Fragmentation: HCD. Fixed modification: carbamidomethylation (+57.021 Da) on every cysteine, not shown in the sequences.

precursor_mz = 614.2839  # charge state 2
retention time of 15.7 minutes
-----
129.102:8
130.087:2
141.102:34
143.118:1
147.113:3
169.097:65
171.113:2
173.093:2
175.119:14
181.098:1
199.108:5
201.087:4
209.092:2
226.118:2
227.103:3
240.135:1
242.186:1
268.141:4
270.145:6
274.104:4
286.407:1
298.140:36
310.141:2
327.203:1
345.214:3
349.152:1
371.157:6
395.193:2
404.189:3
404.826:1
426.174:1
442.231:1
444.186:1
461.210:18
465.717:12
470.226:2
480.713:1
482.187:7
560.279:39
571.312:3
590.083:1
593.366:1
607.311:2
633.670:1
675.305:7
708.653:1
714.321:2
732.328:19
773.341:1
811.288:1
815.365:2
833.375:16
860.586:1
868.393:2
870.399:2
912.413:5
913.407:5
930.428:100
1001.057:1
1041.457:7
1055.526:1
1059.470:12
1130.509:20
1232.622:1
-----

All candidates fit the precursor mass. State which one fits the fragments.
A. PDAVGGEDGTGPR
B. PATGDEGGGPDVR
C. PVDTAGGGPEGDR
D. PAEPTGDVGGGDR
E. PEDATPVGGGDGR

D, that is, PAEPTGDVGGGDR.

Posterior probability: 99%
Peak identities:
175.119 y1
404.189 y4
461.210 y5
560.279 y6
675.305 y7
732.328 y8
833.375 y9
930.428 y10
465.717 y10^2
1059.470 y11
1130.509 y12
169.097 b2
298.140 b3
395.193 b4
444.186 y5-NH3
714.321 y8-H2O
815.365 y9-H2O
912.413 y10-H2O
913.407 y10-NH3
1041.457 y11-H2O
141.102 a2
270.145 a3
171.113 int(PT-CO)
173.093 int(AE-CO)
181.098 int(PT-H2O)
199.108 int(PT)
201.087 int(AE)
209.092 int(EP-H2O)
227.103 int(EP)
274.104 int(TGD)
371.157 int(PTGD)
470.226 int(PTGDV)